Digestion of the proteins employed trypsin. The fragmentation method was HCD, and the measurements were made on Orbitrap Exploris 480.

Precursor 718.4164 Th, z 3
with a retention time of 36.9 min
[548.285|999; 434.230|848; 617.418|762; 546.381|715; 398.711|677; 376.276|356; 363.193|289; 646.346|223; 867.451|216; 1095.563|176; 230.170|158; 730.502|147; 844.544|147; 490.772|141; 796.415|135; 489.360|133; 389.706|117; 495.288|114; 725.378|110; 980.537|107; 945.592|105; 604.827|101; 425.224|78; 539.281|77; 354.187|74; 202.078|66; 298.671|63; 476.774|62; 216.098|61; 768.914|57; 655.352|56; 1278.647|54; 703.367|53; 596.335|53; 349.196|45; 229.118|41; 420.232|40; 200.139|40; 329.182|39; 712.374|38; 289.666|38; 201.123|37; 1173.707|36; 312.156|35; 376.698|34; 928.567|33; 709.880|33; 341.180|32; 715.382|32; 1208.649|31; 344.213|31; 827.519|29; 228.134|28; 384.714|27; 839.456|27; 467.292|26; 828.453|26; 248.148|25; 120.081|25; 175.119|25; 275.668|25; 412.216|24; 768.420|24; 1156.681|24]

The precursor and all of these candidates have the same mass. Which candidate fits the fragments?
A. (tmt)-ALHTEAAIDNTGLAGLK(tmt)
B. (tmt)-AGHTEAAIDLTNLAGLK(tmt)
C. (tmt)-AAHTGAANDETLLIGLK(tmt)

(tmt)-AGHTEAAIDLTNLAGLK(tmt), labeled B. Matched b and y ion counts: 7 for A, 27 for B and 3 for C.

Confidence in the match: 99%
Peaks accounted for: internal NL-CO = 200.139, internal ID-CO = 201.123, internal TN = 216.098, internal NL = 228.134, internal ID = 229.118, intact tag = 230.170, b3^2+ = 248.148, b4-H2O^2+ = 289.666, b4^2+ = 298.671, internal LTN = 329.182, b5-H2O^2+ = 354.187, b5^2+ = 363.193, y1 = 376.276, b6-H2O^2+ = 389.706, b6^2+ = 398.711, b7-H2O^2+ = 425.224, b7^2+ = 434.230, a3 = 467.292, y2 = 489.360, b8^2+ = 490.772, b3 = 495.288, b9-H2O^2+ = 539.281, y3 = 546.381, b9^2+ = 548.285, b4 = 596.335, b10^2+ = 604.827, y4 = 617.418, b11-H2O^2+ = 646.346, b11^2+ = 655.352, b12-H2O^2+ = 703.367, b12^2+ = 712.374, b5 = 725.378, y5 = 730.502, a6 = 768.420, b13^2+ = 768.914, b6 = 796.415, y6-NH3 = 827.519, a7 = 839.456, y6 = 844.544, b7 = 867.451, y7-NH3 = 928.567, y7 = 945.592, b8 = 980.537, b9 = 1095.563, y9-NH3 = 1156.681, y9 = 1173.707, b10 = 1208.649